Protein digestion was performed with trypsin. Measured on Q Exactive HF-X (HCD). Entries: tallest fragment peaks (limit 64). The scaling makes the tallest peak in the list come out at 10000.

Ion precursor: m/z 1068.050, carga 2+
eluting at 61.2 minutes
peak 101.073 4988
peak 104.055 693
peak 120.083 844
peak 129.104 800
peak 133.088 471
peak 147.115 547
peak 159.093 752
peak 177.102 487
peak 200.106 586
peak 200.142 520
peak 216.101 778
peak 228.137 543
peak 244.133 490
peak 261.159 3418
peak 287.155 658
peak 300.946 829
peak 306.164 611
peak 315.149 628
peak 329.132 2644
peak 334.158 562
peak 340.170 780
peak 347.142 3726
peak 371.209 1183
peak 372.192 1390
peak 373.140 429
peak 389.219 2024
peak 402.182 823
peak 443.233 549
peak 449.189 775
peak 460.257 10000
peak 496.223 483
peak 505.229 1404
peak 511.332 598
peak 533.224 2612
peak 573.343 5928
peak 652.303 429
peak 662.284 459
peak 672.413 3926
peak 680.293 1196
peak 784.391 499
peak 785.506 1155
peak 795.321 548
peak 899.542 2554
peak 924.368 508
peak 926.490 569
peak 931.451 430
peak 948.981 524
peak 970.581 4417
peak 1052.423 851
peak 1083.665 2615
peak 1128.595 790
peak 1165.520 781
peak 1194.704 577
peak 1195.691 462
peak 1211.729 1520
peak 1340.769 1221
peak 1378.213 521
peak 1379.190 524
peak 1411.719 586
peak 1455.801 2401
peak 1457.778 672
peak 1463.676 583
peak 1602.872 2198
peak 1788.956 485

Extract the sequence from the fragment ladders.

Taking the precursor at m/z 1068.050 with its charge of 2+, we get a neutral mass of 2134.085 Da.

y series, reading in from the C-terminus, initial value water plus a proton (19.018):
y1 147.115: +128.097 = K
y2 261.159: +114.044 = N
y3 389.219: +128.060 = Q
y4 460.257: +71.038 = A
y5 573.343: +113.086 = L/I
y6 672.413: +99.070 = V
y8 899.542: +227.129 = a mass that would fit A + R, or L/I + N, or Q + V
y9 970.581: +71.039 = A
y10 1083.665: +113.084 = L/I
y11 1211.729: +128.064 = Q
y12 1340.769: +129.040 = E
y13 1455.801: +115.032 = D
y14 1602.872: +147.071 = F
y15 1788.956: +186.084 = W
Taking the last y ion from MH+ leaves 346.14 = unidentified residues

b series, N-terminal residue first, counted from a proton (1.007):
b 347.142: +346.135 = unidentified residues
b 533.224: +186.082 = W
b 680.293: +147.069 = F
b 795.321: +115.028 = D
b 924.368: +129.047 = E
b 1052.423: +128.055 = Q
b 1165.520: +113.097 = L/I
b 1463.676: +298.156 = unidentified residues

These steps get as far as <346.135>WFDEQLA<227.129>VLAQNK, leaving the gaps open. L stands for leucine or isoleucine, which have the same mass.

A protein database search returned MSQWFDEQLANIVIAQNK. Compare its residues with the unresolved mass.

346.135 = MSQ (calculated 346.131)
227.129 = NI (calculated 227.127)
Whole peptide: calculated 2134.052 Da, measured 2134.085.

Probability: 0.99
Peaks accounted for: 147.12: y1; 261.16: y2; 389.22: y3; 460.26: y4; 573.34: y5; 672.41: y6; 899.54: y8; 970.58: y9; 1083.67: y10; 1211.73: y11; 1340.77: y12; 1455.80: y13; 1602.87: y14; 1788.96: y15; 347.14: b3; 533.22: b4; 680.29: b5; 795.32: b6; 924.37: b7; 1052.42: b8; 1165.52: b9; 1463.68: b12; 129.10: y1-H2O; 244.13: y2-NH3; 371.21: y3-H2O; 372.19: y3-NH3; 443.23: y4-NH3; 1194.70: y11-NH3; 329.13: b3-H2O; 662.28: b5-H2O; 505.23: a4; 652.30: a5; 200.11: int. AQ; 200.14: int. NI-CO; 216.10: int. SQ; 228.14: int. NI; 287.16: int. QW-CO; 306.16: int. WF-CO; 315.15: int. QW; 334.16: int. WF; 373.14: int. DEQ; 402.18: int. SQW; 449.19: int. WFD; 101.07: immonium Q; 104.06: immonium M; 120.08: immonium F; 159.09: immonium W